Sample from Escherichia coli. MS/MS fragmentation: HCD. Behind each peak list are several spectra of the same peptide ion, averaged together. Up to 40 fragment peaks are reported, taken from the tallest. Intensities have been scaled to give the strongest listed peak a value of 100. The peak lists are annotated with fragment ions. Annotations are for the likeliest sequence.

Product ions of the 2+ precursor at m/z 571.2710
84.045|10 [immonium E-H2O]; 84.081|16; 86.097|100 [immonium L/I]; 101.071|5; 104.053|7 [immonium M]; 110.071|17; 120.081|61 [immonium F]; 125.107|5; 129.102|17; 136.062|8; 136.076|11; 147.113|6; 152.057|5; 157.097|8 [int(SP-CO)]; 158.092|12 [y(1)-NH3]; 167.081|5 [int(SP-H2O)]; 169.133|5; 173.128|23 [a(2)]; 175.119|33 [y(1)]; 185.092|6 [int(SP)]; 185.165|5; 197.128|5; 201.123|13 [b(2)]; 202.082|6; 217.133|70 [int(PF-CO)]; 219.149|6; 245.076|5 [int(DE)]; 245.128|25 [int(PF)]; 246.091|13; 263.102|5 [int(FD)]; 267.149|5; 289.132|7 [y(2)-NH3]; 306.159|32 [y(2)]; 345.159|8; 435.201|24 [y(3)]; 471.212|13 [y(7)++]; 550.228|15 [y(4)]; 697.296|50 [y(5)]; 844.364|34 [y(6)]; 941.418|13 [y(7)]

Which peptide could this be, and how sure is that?
LSPFFDEMR
Posterior probability: 99%